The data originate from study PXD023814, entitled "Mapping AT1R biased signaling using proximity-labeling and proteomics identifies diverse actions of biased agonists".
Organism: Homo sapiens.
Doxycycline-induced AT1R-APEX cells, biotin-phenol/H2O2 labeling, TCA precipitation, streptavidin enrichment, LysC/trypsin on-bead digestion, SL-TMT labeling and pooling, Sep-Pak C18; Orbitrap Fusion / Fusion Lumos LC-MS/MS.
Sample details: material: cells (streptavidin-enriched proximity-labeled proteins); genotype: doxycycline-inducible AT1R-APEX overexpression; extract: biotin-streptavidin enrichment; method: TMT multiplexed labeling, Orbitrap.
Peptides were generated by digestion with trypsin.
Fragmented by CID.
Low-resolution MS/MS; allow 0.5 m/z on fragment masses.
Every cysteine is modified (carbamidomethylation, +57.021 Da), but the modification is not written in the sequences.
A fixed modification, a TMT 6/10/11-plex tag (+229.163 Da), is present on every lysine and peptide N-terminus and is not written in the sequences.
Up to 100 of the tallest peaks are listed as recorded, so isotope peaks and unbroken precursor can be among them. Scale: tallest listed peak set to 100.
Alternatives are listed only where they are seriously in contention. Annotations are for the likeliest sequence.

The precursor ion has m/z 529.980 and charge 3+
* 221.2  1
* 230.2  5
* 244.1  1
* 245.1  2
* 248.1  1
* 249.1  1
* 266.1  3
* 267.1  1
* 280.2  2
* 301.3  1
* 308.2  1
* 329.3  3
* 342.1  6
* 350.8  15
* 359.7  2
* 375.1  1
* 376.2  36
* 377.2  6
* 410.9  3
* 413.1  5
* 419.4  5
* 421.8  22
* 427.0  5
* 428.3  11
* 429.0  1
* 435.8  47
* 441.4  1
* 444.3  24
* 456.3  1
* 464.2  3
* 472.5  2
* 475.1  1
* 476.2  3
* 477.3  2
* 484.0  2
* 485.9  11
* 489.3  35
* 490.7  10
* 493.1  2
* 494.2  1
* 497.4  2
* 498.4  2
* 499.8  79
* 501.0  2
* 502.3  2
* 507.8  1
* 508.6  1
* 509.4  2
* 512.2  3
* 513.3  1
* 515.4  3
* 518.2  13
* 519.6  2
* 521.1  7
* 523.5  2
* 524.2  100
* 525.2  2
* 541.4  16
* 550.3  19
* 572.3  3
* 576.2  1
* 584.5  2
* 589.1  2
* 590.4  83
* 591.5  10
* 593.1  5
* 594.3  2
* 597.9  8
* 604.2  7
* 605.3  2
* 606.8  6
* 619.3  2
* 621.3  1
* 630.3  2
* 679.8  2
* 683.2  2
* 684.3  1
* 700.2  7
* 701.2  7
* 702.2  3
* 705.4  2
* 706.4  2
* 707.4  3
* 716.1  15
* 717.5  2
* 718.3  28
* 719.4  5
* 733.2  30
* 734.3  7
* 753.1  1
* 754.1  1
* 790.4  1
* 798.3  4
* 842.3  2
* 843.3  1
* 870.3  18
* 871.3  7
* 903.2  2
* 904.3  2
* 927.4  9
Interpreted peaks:
524.2: parent-H2O 3+
590.4: y3
499.8: b6 2+
435.8: b5 2+
376.2: y1
489.3: y2
733.2: b4
718.3: y4
550.3: b7 2+
870.3: b5
541.4: b7-H2O 2+
350.8: y4-H2O 2+
428.3: y5 2+
490.7: b6-H2O 2+
591.5: y3 13C
597.9: b8-H2O 2+
734.3: b4 13C
604.2: b3
871.3: b5 13C
606.8: b8 2+
377.2: y1 13C
719.4: y4 13C
476.2: b2
329.3: b1
572.3: y3-H2O
359.7: y4 2+
605.3: b3 13C
Proposed peptide: VFQEHQTLK 0.99
Bonds covered: 8 of 8; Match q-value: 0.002; Protein match: Src substrate cortactin (CTTN, Q14247); Precursor neutral mass: 1586.918 Da; Cleavage: one end was not made by the enzyme; Residues the ladder does not order: none